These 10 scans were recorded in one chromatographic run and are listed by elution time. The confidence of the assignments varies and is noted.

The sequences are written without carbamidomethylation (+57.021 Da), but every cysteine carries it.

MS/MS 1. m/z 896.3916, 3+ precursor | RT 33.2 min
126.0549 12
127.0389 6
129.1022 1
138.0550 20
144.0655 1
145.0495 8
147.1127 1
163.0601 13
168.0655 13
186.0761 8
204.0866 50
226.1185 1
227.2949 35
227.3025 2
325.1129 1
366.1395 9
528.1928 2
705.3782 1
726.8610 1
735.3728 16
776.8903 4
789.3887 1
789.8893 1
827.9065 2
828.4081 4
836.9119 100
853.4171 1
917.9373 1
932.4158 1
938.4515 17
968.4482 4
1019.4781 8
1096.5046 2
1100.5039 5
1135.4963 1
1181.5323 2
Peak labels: y1-H2O (129.1022) | HexNAc fragment oxonium (138.0550) | HexNAc fragment oxonium (144.0655) | y1 (147.1127) | HexNAc-2H2O oxonium (168.0655) | HexNAc-H2O oxonium (186.0761) | HexNAc oxonium (204.0866) | HexHexNAc oxonium (366.1395) | Hex2HexNAc oxonium (528.1928) | Y0++ (735.3728) | Y1++ (836.9119) | b7 (853.4171) | Y2++ (938.4515) | b8 (968.4482) | Y3++ (1019.4781) | b10 (1096.5046) | Y4++ (1100.5039) | Y5++ (1181.5323)
Leading candidate: GRDIYTFDGALN(+1216.42)K picked at isotope +1
Probability: 0.90
Bond coverage: 4 of 12 | Protein match: Leukocyte surface antigen CD47 (CD47, Q08722)

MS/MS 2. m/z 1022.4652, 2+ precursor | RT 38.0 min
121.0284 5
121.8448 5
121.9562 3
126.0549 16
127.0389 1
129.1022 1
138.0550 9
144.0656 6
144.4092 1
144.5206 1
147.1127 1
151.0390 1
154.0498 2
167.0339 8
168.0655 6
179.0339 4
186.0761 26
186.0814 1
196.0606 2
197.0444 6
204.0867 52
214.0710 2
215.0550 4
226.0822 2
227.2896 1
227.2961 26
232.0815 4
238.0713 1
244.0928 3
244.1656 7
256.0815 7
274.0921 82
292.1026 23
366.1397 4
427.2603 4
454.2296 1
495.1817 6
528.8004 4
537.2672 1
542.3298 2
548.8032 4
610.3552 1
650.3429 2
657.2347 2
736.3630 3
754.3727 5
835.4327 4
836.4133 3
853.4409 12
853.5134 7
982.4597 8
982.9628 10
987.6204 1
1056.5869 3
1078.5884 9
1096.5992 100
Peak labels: y1-H2O (129.1022) | HexNAc fragment oxonium (138.0550) | HexNAc fragment oxonium (144.0656) | y1 (147.1127) | HexNAc-2H2O oxonium (168.0655) | HexNAc-H2O oxonium (186.0761) | HexNAc oxonium (204.0867) | b2-H2O (226.0822) | b2 (244.0928) | y2 (244.1656) | NeuAc-H2O oxonium (274.0921) | NeuAc oxonium (292.1026) | HexHexNAc oxonium (366.1397) | y8++ (427.2603) | b4 (454.2296) | b5-H2O (537.2672) | y5 (542.3298) | Y0++ (548.8032) | int(PLTQAV) (610.3552) | Y1++ (650.3429) | HexHexNAcNeuAc oxonium (657.2347) | b7-H2O (736.3630) | b7 (754.3727) | b8-H2O (835.4327) | b8-NH3 (836.4133) | b8 (853.4409) | y8 (853.5134) | Y0 (1096.5992)
Leading candidate: ENPLT(+947.32)QAVPK
Probability: 0.90
Bond coverage: 6 of 9 | Protein match: Complement component C7 (C7, P10643)

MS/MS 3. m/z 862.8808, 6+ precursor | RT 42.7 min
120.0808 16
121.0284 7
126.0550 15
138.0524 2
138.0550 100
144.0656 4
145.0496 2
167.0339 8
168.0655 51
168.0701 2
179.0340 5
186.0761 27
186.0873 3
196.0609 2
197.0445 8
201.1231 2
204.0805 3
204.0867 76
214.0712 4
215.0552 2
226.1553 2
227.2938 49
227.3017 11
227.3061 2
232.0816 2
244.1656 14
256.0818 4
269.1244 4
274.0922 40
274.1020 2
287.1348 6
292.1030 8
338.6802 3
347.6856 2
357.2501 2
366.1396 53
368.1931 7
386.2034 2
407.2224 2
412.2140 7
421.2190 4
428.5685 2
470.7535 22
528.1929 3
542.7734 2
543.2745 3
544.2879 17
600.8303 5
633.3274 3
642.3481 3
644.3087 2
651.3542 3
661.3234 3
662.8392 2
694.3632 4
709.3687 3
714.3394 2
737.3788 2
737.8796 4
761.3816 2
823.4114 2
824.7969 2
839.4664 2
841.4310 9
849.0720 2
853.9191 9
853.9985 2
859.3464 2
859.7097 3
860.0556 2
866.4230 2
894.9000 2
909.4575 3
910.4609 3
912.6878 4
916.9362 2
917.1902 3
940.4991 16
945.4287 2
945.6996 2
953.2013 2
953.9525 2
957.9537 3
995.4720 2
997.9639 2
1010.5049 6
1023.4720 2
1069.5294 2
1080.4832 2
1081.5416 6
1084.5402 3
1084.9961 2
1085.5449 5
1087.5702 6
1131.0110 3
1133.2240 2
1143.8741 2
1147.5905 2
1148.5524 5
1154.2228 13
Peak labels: none
Leading candidate: unassigned

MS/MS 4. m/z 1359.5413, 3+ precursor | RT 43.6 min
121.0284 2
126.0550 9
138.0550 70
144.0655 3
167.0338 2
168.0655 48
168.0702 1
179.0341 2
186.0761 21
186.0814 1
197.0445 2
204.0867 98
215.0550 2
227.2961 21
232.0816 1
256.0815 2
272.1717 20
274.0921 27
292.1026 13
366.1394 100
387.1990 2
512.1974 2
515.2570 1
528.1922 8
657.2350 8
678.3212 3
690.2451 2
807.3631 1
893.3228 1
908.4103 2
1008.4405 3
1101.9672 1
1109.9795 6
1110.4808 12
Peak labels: none
Leading candidate: unassigned

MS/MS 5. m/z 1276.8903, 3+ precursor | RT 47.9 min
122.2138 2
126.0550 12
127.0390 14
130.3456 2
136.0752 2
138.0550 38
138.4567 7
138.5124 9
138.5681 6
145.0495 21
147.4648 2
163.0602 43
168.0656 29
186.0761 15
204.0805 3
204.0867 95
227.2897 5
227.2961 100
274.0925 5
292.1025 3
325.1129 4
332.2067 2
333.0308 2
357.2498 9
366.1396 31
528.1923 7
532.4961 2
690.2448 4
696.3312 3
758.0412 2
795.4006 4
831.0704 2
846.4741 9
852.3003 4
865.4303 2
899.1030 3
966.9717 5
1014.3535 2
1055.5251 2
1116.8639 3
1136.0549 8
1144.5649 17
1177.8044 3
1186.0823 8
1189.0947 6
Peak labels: imm. Y (136.0752) | HexNAc fragment oxonium (138.0550) | HexNAc-2H2O oxonium (168.0656) | HexNAc-H2O oxonium (186.0761) | HexNAc oxonium (204.0867) | y3 (357.2498) | HexHexNAc oxonium (366.1396) | Hex2HexNAc oxonium (528.1923) | b7 (696.3312) | b8 (795.4006) | Y1+++ (831.0704) | y8 (846.4741) | y16++ (865.4303) | b10 (1055.5251) | Y0++ (1144.5649)
Leading candidate: DSSGVIHVM(+15.99)LNGSEPTGAYPIK with an N-glycan of about 1541 Da, composition not settled
Probability: 0.90

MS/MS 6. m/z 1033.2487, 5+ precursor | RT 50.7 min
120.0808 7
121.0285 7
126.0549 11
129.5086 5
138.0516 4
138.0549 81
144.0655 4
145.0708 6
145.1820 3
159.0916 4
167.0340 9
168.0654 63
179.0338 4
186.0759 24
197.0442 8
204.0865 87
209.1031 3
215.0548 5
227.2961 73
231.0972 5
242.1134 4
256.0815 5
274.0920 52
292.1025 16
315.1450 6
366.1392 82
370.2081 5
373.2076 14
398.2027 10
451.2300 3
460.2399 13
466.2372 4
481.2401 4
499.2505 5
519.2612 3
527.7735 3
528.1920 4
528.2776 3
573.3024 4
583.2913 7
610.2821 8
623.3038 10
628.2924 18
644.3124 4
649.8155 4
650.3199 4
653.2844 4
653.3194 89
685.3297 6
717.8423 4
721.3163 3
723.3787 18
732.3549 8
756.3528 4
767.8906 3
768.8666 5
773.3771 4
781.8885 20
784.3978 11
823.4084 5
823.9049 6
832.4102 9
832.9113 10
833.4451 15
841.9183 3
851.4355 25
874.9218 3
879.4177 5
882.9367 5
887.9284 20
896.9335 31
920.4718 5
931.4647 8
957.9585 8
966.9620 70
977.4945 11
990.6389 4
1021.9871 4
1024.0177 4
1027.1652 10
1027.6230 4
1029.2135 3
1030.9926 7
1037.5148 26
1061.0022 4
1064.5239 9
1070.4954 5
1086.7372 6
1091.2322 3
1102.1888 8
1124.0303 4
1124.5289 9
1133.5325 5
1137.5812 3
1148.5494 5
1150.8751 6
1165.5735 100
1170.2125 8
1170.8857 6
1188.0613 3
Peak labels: imm. F (120.0808) | HexNAc fragment oxonium (138.0549) | HexNAc fragment oxonium (144.0655) | HexNAc-2H2O oxonium (168.0654) | HexNAc-H2O oxonium (186.0759) | HexNAc oxonium (204.0865) | b2 (209.1031) | NeuAc-H2O oxonium (274.0920) | NeuAc oxonium (292.1025) | HexHexNAc oxonium (366.1392) | b4 (451.2300) | b8++ (466.2372) | Hex2HexNAc oxonium (528.1920) | b10++ (573.3024) | y11++ (649.8155) | b12-H2O++ (650.3199) | b6 (685.3297) | b7 (784.3978) | y7 (832.4102) | b8 (931.4647) | Y1+++ (1102.1888) | Y1+Fuc+++ (1150.8751)
Leading candidate: HAELSFVFLTDGVTGN(+2059.73)DSLHESAHSM(+15.99)RK picked at isotope +1
Probability: 0.90
Bond coverage: 8 of 27 | Protein match: Collagen alpha-2(VI) chain (COL6A2, P12110)

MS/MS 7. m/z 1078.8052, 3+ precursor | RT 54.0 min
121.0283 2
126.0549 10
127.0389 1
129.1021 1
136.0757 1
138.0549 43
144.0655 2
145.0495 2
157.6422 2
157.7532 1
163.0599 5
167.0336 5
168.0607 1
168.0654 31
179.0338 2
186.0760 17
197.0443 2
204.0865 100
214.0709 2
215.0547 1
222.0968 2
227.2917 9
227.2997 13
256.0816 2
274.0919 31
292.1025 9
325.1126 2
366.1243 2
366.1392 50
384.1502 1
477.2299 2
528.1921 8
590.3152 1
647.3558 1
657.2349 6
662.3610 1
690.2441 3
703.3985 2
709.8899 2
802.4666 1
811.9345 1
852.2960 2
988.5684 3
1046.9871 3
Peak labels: none
Leading candidate: no confident match

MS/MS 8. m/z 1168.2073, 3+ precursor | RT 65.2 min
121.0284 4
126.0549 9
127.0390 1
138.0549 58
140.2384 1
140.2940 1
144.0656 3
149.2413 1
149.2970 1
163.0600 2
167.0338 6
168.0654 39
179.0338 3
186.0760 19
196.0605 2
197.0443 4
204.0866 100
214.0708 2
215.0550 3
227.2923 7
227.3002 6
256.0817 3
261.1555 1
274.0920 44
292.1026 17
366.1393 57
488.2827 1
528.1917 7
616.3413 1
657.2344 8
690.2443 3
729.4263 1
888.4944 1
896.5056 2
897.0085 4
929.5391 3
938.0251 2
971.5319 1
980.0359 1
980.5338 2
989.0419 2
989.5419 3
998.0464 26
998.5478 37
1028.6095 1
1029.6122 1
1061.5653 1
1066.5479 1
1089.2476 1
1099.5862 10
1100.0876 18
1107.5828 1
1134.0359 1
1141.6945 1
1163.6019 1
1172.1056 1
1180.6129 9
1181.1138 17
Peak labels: HexNAc fragment oxonium (138.0549) | HexNAc fragment oxonium (144.0656) | HexNAc-2H2O oxonium (168.0654) | HexNAc-H2O oxonium (186.0760) | HexNAc oxonium (204.0866) | y2 (261.1555) | NeuAc-H2O oxonium (274.0920) | NeuAc oxonium (292.1026) | HexHexNAc oxonium (366.1393) | y4 (488.2827) | Hex2HexNAc oxonium (528.1917) | y5 (616.3413) | HexHexNAcNeuAc oxonium (657.2344) | y6 (729.4263) | Y0++ (896.5056) | Y0++ isotope (897.0085) | y8 (929.5391) | Y1++ (998.0464) | Y1++ isotope (998.5478) | y9 (1028.6095) | y9 isotope (1029.6122) | Y2++ (1099.5862) | Y2++ isotope (1100.0876) | y10 (1141.6945) | Y3++ (1180.6129) | Y3++ isotope (1181.1138)
Leading candidate: IN(+1710.60)NTHALVSLLQNLNK
Probability: 0.90
Bond coverage: 7 of 15 | Protein match: Cadherin-13 (CDH13, P55290)

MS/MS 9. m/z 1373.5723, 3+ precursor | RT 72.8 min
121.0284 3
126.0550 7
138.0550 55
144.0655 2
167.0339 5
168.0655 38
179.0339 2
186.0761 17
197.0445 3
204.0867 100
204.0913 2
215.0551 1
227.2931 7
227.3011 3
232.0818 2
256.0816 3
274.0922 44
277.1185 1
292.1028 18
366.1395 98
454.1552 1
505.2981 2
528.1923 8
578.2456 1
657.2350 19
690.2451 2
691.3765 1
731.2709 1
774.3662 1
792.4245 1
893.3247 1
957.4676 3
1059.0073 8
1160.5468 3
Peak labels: HexNAc fragment oxonium (138.0550) | HexNAc fragment oxonium (144.0655) | HexNAc-2H2O oxonium (168.0655) | HexNAc-H2O oxonium (186.0761) | HexNAc oxonium (204.0867) | NeuAc-H2O oxonium (274.0922) | b2 (277.1185) | NeuAc oxonium (292.1028) | HexHexNAc oxonium (366.1395) | y5 (505.2981) | Hex2HexNAc oxonium (528.1923) | b5 (578.2456) | HexHexNAcNeuAc oxonium (657.2350) | y6 (691.3765) | b7 (774.3662) | y7 (792.4245) | Y0++ (957.4676) | Y1++ (1059.0073) | Y2++ (1160.5468)
Leading candidate: FEVDSPVYN(+2204.77)ATWSASLK
Probability: 0.90
Bond coverage: 6 of 16 | Protein match: Apolipoprotein B-100 (APOB, P04114)

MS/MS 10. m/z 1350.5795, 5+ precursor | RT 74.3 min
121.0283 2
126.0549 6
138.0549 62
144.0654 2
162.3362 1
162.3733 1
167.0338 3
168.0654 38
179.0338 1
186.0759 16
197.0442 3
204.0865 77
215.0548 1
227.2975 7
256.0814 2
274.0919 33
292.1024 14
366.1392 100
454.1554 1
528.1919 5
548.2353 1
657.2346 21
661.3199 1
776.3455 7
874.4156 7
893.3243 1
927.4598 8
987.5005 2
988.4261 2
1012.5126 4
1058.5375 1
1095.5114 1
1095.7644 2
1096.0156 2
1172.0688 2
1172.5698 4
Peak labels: none
Leading candidate: no confident match

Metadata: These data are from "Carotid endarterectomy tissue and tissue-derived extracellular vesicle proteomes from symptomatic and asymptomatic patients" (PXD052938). Organism: Homo sapiens. Enzyme used for proteolysis: trypsin. Instrument and fragmentation method: Orbitrap Exploris 480, HCD.